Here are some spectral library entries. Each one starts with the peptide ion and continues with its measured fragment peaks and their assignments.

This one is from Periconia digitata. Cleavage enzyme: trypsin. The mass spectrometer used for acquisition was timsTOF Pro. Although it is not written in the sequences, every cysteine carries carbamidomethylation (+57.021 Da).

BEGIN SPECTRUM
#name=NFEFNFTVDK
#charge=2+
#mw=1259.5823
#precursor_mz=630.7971
# M/Z	Abundance	ion
226.116	19
235.123	54
245.089	19	b2-NH3
262.118	85	b2
343.198	18	y3-H2O
361.202	39	y3
391.154	172	b3
409.182	22	internal FNF
444.240	20	y4-H2O
462.252	76	y4
467.228	73
472.230	17
473.715	24
478.722	32
492.223	16
510.227	25	internal FNFT
521.201	36	b4-NH3
539.223	29
546.247	16
564.767	18	y9-H2O^2+
565.271	28	y9-NH3^2+
578.762	24
579.263	92
583.246	34
584.337	23
591.255	28
606.322	23
609.318	205	y5
625.341	16
654.238	25
678.428	41
706.307	25
723.358	329	y6
733.342	31
769.310	23
846.368	16
852.425	36	y7-H2O
862.536	31
868.370	32
870.430	802	y7
871.698	19
883.379	40	b7-NH3
901.381	24
931.376	16
961.467	16
963.493	23
981.459	144	b8-H2O
985.420	45
999.470	999	b8
1009.445	55
1026.433	30
1032.524	18
1050.624	36
1093.591	33
1129.488	22
1139.514	19
1146.544	132	y9
1155.513	66
1156.521	217
1209.503	37
1226.531	190
1243.555	124
1261.580	146
1678.859	35
END SPECTRUM
Assignment confidence: confident, 99%

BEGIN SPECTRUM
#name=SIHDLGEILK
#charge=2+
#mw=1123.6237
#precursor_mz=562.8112
# M/Z	Abundance	ion
260.193	31	y2
338.176	32	b3
362.681	16
369.245	11
373.279	10	y3
376.676	13	b7^2+
407.201	12
415.180	18	internal DLGE
445.170	15
453.237	15
483.260	13
489.198	13
519.297	18	y9^2+
520.214	12
528.261	38
534.221	27
536.796	14
548.274	12	b5-H2O
552.235	49
553.258	14
553.810	23	precursor-H2O^2+
559.333	15	y5
560.335	31
566.286	13	b5
568.294	17
596.318	15
623.303	18	b6
647.308	11
665.331	59
666.325	16
672.432	42	y6
674.440	17
735.369	12
751.338	11
752.347	200	b7
754.365	32
778.406	44
787.448	304	y7
796.427	21
837.433	12	a8
865.434	112	b8
883.457	14
891.493	12
906.460	15
907.496	31	y8-NH3
924.506	699	y8
925.602	10
960.449	10
978.519	32	b9
995.547	13
1124.618	999	precursor
END SPECTRUM
Assignment confidence: confident, 99%

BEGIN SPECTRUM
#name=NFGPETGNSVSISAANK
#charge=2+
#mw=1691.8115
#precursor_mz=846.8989
# M/Z	Abundance	ion
138.452	21
245.098	23
491.228	27
499.222	31
517.228	22
519.182	22
533.234	31
545.225	55	b5
568.232	37
603.350	26	y6
622.752	33
625.286	31
630.263	44
642.329	32
646.269	41
649.281	38
664.338	25
669.308	21
670.341	33
679.834	30
681.246	21
690.376	81	y7
694.300	21
703.308	21	b7
707.343	23	y15-H2O^2+
725.309	23
763.312	23
784.294	39
793.810	53
794.884	31
795.879	90
798.875	39
802.368	37
820.888	46
823.366	27
838.410	148	precursor-NH3^2+
877.471	122
904.371	31	b9
908.421	50
934.455	24
950.370	25
985.280	21
985.418	23	b10-H2O
1003.452	31	b10
1040.424	22
1047.545	57	y11
1086.571	23
1090.460	41	b11
1091.546	62
1148.584	49	y12
1170.497	35
1178.699	27
1199.486	35
1306.558	46
1374.680	24	y14
1406.626	35
1431.695	255	y15
1579.770	85
1589.747	82
1657.695	101
1676.815	102
1692.632	119
1692.807	999	precursor
2864.305	80
END SPECTRUM
Assignment confidence: confident, 99%

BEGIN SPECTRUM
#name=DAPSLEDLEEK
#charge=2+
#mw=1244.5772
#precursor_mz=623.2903
# M/Z	Abundance	ion
394.203	10
466.216	14
482.259	72
500.277	13	y4-H2O
526.730	11
542.241	17	internal PSLED
550.720	13
566.272	16
570.295	12
592.187	14
613.276	17	b6
615.300	38	y5-H2O
616.982	13
632.331	52
656.321	24
689.398	16
716.356	14
745.417	43
762.353	100	y6
763.347	10
772.423	14
790.416	15
807.368	15
816.423	31
867.376	12
875.430	99	y7
962.464	180	y8
973.394	12
977.480	16
984.468	11
1035.572	17
1043.542	16
1059.518	999	y9
1063.490	12
1141.542	10
1202.432	18
1245.548	59
END SPECTRUM
Assignment confidence: confident, 99%